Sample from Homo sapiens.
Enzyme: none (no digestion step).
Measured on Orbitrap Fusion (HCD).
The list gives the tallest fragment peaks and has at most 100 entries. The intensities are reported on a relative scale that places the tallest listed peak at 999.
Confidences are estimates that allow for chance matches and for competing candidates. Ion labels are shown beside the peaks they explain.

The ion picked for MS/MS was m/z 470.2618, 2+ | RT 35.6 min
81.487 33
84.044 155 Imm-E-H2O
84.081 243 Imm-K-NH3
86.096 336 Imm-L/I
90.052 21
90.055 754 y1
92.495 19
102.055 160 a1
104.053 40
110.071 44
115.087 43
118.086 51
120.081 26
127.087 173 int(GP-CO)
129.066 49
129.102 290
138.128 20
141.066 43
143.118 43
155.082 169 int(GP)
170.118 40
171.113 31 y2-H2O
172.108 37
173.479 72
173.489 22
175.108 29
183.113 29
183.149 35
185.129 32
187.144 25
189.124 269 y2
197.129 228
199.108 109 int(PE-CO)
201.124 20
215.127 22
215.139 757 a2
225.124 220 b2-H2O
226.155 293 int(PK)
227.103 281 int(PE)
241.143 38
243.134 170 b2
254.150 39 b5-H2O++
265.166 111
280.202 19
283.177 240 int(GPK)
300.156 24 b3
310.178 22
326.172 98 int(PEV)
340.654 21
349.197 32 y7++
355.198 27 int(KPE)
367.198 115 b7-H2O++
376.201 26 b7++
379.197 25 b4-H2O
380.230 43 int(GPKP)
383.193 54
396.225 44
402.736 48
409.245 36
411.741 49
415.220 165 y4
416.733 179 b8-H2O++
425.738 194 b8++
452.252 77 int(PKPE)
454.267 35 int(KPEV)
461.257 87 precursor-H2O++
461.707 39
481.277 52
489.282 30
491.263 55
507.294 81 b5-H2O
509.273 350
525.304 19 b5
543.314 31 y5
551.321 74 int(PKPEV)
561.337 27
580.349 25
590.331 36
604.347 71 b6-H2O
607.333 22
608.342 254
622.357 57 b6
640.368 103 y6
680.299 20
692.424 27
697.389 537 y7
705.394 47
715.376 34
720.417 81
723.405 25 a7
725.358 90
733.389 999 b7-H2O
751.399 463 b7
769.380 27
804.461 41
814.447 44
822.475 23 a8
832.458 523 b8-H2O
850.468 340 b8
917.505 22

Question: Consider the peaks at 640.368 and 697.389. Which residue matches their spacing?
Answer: Observed 57.021, residue mass 57.021, matched to glycine (G).

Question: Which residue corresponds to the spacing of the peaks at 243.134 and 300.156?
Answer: The spacing comes out at 57.022. That corresponds to glycine (G), residue mass 57.021.

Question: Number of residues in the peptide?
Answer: A total of 9 residues.

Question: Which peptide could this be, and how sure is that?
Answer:
1) ELGPKPEVA - 99%

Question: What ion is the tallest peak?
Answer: Peak m/z 733.389 -> b7-H2O: the first 7 residues (ELGPKPE), charge 1+ after loss of water.

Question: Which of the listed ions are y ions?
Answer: y1, y2, y4, y5, y6 and y7.

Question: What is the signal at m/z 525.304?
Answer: That's b5 at m/z 525.304, in other words the first 5 residues (ELGPK), charge 1+.